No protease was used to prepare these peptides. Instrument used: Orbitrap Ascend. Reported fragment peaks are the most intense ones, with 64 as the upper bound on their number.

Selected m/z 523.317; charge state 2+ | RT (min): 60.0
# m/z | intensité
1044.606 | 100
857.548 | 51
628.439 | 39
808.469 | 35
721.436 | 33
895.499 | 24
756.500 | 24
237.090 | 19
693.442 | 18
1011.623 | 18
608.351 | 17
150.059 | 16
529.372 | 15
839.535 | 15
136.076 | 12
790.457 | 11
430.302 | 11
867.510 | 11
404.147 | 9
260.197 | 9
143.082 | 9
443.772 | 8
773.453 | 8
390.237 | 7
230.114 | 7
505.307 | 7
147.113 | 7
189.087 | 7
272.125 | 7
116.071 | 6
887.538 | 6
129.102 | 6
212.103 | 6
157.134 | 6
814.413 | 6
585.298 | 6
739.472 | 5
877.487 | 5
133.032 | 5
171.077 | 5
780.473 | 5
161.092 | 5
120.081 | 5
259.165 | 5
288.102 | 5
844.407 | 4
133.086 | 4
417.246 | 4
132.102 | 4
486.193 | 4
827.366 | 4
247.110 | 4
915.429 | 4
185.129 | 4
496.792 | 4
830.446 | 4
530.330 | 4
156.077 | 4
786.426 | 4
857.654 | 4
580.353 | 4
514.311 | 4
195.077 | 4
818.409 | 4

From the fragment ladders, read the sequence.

Precursor m/z = 523.317, charge = 2+, neutral mass = 1044.619 Da.

The y series goes from the C-terminus, and its starting value is water plus a proton (19.018):
y1 147.113: +128.095 = K
y2 260.197: +113.084 = L/I
y4 430.302: +170.105 = a gap that could be A + V, or G + L/I
y5 529.372: +99.070 = V
y6 628.439: +99.067 = V
y7 756.500: +128.061 = Q
y8 857.548: +101.048 = T
From the last y ion to the intact peptide (MH+): 188.08 = a gap that could be G + M, or S + T

Together the steps give <gap 188.08>TQVV<gap 170.105>LK, with each open stretch written as its mass. Read L as L or I.

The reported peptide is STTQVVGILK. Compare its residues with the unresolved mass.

ST weighs 188.080, for the gap of 188.08.
GI weighs 170.106, for the gap of 170.105.
The peptide's calculated mass is 1044.618 Da.

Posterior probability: 0.99
Assignments: y1-H2O = 129.102, y1 = 147.113, a2 = 161.092, b2-H2O = 171.077, b2 = 189.087, y2 = 260.197, b3-H2O = 272.125, y4 = 430.302, parent-H2O^2 = 514.311, y5 = 529.372, y6 = 628.439, y7-NH3 = 739.472, y7 = 756.500, y8-H2O = 839.535, y8 = 857.548
Likely interfering peptide: RPPIGSISSM/2 at m/z 522.78, with y1 = 150.059, y2 = 237.090, b6 = 608.351, b7 = 721.436, b8 = 808.469, b9 = 895.499